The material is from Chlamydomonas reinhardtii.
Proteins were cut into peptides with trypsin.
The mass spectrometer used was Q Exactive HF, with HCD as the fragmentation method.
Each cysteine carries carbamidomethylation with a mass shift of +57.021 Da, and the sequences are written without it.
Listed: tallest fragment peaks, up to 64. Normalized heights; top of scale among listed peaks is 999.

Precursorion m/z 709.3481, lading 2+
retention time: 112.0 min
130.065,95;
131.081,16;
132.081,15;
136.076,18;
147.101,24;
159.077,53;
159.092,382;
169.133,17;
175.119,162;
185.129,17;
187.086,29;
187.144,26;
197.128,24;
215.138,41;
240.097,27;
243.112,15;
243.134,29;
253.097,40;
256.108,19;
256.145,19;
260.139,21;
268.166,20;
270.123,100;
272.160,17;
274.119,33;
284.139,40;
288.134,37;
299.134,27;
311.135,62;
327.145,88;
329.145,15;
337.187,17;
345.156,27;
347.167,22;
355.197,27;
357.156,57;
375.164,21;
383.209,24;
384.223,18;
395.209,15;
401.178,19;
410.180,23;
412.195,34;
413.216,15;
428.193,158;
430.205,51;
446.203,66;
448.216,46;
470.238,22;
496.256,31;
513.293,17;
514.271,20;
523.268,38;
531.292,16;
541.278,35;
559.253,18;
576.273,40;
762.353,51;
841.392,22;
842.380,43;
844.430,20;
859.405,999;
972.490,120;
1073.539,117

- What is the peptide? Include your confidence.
  1) ASWTLPWQTGDR (confidence 0.99)

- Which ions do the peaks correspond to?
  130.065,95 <?>;
131.081,16 <a2>;
132.081,15 <?>;
136.076,18 <?>;
147.101,24 <?>;
159.077,53 <b2>;
159.092,382 <Imm-W>;
169.133,17 <?>;
175.119,162 <y1>;
185.129,17 <?>;
187.086,29 <?>;
187.144,26 <internal TL-CO>;
197.128,24 <internal TL-H2O>;
215.138,41 <internal TL>;
240.097,27 <?>;
243.112,15 <?>;
243.134,29 <?>;
253.097,40 <?>;
256.108,19 <internal SW-H2O>;
256.145,19 <internal PW-CO>;
260.139,21 <internal WT-CO>;
268.166,20 <?>;
270.123,100 <internal WT-H2O>;
272.160,17 <?>;
274.119,33 <internal SW>;
284.139,40 <internal PW>;
288.134,37 <internal WT>;
299.134,27 <?>;
311.135,62 <?>;
327.145,88 <b3-H2O>;
329.145,15 <?>;
337.187,17 <?>;
345.156,27 <b3>;
347.167,22 <y3>;
355.197,27 <?>;
357.156,57 <internal SWT-H2O>;
375.164,21 <internal SWT>;
383.209,24 <?>;
384.223,18 <?>;
395.209,15 <?>;
401.178,19 <?>;
410.180,23 <?>;
412.195,34 <internal PWQ>;
413.216,15 <?>;
428.193,158 <b4-H2O>;
430.205,51 <y7²⁺>;
446.203,66 <b4>;
448.216,46 <y4>;
470.238,22 <?>;
496.256,31 <?>;
513.293,17 <?>;
514.271,20 <?>;
523.268,38 <?>;
531.292,16 <?>;
541.278,35 <b5-H2O>;
559.253,18 <y5-NH3>;
576.273,40 <y5>;
762.353,51 <y6>;
841.392,22 <y7-H2O>;
842.380,43 <y7-NH3>;
844.430,20 <?>;
859.405,999 <y7>;
972.490,120 <y8>;
1073.539,117 <y9>